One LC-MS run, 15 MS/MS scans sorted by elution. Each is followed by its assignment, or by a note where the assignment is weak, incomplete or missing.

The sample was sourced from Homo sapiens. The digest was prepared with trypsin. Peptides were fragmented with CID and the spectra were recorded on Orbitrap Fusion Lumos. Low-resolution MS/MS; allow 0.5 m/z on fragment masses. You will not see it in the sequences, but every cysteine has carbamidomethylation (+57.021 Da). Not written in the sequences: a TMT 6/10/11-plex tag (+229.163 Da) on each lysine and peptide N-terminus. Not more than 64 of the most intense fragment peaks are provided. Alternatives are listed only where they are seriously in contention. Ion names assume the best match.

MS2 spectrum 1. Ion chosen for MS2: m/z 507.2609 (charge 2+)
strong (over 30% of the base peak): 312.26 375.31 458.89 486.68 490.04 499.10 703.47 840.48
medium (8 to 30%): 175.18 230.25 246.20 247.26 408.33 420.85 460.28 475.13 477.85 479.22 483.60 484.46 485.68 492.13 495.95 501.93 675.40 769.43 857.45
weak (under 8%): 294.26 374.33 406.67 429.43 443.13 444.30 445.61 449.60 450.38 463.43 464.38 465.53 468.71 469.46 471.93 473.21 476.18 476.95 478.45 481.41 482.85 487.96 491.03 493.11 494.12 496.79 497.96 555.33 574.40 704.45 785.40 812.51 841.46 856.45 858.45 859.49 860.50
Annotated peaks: no assignments
Assignment: no peptide assigned
Measured neutral mass: 1012.507 Da

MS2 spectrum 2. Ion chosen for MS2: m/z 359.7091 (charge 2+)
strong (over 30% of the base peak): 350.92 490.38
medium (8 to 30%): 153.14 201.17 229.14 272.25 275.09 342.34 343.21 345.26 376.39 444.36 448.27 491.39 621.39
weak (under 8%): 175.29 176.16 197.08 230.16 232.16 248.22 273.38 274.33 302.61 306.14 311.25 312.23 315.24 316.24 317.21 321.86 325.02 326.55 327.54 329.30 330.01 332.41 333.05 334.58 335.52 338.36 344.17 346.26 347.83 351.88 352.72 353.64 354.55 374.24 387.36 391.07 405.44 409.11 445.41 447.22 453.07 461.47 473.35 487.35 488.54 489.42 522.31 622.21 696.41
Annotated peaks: no assignments
Assignment: unknown
Measured neutral mass: 717.404 Da

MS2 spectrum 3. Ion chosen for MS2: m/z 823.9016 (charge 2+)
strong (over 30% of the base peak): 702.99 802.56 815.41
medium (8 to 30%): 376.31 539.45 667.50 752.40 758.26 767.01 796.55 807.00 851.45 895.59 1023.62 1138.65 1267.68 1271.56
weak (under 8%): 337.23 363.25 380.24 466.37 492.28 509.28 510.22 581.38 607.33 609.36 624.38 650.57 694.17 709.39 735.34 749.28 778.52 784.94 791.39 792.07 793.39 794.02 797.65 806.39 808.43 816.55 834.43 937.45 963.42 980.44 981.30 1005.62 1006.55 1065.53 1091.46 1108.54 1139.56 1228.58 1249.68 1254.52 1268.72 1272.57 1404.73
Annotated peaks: no assignments
Assignment: not identified
Measured neutral mass: 1645.789 Da

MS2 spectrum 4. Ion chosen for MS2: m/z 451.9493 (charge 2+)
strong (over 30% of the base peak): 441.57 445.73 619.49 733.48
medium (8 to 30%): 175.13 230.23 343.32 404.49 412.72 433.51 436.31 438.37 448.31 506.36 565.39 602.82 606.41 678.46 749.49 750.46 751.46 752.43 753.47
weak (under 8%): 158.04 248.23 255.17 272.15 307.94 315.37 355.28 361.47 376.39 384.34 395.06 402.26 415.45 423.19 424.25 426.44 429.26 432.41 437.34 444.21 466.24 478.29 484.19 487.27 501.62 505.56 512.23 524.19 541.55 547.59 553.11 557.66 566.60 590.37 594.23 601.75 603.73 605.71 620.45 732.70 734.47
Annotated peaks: no assignments
Assignment: unidentified
Measured neutral mass: 901.884 Da

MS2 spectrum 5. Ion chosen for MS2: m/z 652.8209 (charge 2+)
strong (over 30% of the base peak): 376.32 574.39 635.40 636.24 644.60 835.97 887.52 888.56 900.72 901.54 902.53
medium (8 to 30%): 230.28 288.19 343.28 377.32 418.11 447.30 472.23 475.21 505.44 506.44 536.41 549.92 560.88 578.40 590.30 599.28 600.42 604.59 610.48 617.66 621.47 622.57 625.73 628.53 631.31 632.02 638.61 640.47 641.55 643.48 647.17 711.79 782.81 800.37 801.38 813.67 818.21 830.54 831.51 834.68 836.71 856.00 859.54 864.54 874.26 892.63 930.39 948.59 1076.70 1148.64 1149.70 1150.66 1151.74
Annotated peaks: no assignments
Assignment: unassigned
Measured neutral mass: 1303.627 Da

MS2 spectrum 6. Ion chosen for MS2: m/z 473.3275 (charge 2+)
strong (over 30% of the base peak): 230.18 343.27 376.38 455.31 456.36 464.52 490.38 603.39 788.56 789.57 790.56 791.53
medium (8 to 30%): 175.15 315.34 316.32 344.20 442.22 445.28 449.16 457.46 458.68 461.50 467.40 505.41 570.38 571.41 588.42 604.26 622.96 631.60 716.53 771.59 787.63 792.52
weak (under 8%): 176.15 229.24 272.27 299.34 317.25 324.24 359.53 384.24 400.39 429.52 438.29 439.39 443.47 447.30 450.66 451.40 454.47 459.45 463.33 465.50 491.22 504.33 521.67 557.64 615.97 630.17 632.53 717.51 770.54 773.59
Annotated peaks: no assignments
Assignment: no confident match
Measured neutral mass: 944.640 Da

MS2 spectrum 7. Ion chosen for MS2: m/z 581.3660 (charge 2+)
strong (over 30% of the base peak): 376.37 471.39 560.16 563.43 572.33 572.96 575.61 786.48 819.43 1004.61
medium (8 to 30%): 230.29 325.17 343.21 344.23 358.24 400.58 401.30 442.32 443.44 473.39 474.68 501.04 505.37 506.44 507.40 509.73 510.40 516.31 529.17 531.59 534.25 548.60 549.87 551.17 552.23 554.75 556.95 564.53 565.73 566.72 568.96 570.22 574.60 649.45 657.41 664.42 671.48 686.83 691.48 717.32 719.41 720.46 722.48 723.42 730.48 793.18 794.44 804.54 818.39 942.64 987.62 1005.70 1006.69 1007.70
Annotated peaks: no assignments
Assignment: unknown
Measured neutral mass: 1160.717 Da

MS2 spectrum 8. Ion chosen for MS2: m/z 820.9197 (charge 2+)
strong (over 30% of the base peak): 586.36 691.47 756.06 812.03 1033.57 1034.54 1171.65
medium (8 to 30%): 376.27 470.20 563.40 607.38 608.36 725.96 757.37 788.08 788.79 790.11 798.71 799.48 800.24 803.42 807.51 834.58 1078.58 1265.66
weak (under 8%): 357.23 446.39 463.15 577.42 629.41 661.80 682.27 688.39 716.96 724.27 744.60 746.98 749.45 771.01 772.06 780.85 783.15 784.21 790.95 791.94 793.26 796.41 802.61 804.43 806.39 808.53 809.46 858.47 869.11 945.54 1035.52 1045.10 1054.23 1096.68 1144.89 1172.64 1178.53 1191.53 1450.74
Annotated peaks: no assignments
Assignment: no peptide assigned
Measured neutral mass: 1639.825 Da

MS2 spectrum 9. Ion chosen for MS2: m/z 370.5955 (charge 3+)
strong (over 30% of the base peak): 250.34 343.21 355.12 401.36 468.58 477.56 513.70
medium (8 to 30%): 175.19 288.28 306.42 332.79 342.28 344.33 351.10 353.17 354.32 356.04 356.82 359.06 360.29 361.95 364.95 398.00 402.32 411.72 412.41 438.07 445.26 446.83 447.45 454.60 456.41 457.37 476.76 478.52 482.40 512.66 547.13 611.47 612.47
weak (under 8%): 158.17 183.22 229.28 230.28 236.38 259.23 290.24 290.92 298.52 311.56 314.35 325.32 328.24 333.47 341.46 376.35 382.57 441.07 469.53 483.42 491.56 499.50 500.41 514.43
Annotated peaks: b4^2+ = 355.12 | b2^2+ = 250.34 | b6^2+ = 468.58 | b1 = 343.21 | y3 = 401.36 | y5 = 611.47 | y5^2+ = 306.42 | b2-NH3 = 482.40 | y1 = 175.19 | y5 13C = 612.47 | p-H2O^3+ = 364.95 | y2 = 288.28 | y3 13C = 402.32 | y4 = 514.43 | b2 = 499.50 | b2-NH3 13C = 483.42 | y1-NH3 = 158.17
Assignment: LRPIILR (confidence 0.85)
Calculated monoisotopic mass: 1108.7647 Da; Precursor error: -0.1 ppm; Share of listed intensity explained: 42%; Bond coverage: 6 of 6; Protein's organism: Homo sapiens; Measured neutral mass: 1108.765 Da

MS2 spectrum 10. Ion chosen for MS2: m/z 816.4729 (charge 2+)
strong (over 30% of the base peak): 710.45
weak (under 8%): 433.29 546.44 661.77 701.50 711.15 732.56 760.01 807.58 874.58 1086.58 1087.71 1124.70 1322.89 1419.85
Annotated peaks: no assignments
Assignment: none found
Measured neutral mass: 1630.931 Da

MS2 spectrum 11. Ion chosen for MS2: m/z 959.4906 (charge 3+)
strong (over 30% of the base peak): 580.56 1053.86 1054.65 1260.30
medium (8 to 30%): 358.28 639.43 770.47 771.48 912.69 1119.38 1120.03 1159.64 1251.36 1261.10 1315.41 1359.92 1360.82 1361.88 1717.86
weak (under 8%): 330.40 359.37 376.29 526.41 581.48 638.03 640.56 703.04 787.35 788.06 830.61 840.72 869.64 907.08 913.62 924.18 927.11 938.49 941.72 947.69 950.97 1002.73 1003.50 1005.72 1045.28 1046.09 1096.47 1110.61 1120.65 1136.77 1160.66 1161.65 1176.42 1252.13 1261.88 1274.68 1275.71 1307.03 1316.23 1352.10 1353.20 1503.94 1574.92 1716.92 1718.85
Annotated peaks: no assignments
Assignment: unassigned
Measured neutral mass: 2875.450 Da

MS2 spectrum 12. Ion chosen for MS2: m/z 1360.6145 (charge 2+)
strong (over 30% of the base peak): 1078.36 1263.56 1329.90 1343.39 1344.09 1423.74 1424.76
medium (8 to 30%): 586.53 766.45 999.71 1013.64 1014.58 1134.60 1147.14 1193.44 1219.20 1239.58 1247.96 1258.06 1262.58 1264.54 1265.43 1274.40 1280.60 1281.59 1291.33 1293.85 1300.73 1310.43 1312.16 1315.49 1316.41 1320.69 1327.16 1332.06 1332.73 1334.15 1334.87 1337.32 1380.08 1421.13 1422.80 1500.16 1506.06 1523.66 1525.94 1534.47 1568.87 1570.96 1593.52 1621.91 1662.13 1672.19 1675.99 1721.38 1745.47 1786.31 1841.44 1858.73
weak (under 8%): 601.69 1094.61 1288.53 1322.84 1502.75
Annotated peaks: no assignments
Assignment: no reliable match
Measured neutral mass: 2719.214 Da

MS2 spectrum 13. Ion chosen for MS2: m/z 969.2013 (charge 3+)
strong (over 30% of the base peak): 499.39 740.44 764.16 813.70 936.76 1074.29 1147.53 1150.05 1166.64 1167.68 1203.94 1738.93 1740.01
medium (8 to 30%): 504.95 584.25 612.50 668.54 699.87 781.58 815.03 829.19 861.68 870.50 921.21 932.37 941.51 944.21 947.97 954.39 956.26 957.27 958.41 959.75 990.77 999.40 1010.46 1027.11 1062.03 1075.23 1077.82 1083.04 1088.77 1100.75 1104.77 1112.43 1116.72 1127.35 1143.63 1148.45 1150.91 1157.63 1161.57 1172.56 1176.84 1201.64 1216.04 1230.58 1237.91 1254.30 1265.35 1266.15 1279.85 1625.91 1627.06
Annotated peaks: no assignments
Assignment: unidentified
Measured neutral mass: 2904.582 Da

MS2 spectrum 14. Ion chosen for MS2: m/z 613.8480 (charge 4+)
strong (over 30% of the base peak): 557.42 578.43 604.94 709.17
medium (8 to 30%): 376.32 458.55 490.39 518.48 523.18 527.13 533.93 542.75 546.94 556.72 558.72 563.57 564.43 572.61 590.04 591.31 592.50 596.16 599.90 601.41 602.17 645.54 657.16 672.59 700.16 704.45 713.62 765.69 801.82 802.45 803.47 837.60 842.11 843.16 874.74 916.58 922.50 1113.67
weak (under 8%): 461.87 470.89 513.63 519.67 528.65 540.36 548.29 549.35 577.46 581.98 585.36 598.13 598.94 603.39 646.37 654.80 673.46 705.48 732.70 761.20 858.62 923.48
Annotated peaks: y11^2+ = 709.17 | y3 = 591.31 | y4 = 704.45 | y1 = 376.32 | y8^2+ = 572.61 | y12^2+ = 765.69 | b6 = 922.50 | b14^2+ = 874.74 | y2 = 490.39 | y4 13C = 705.48 | b10^2+ = 654.80 | b3 = 577.46 | b12^2+ = 761.20 | b6 13C = 923.48
Assignment: SFLSEELGSEVLNLLTNK via the M+1 peak (confidence 0.90)
Calculated monoisotopic mass: 2450.3674 Da; Share of listed intensity explained: 18%; Bond coverage: 9 of 17; Measured neutral mass: 2451.363 Da (M+1 peak)

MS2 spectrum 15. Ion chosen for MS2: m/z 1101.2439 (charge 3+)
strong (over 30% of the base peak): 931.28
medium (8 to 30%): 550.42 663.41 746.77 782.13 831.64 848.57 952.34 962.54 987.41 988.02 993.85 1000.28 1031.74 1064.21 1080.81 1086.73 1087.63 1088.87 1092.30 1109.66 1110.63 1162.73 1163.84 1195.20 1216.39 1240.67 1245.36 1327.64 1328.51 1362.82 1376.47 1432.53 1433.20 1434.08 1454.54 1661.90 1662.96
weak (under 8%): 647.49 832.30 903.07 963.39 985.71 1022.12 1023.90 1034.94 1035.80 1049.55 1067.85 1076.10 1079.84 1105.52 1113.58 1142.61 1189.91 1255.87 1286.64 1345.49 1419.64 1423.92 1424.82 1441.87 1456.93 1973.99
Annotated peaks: no assignments
Assignment: no reliable match
Measured neutral mass: 3300.710 Da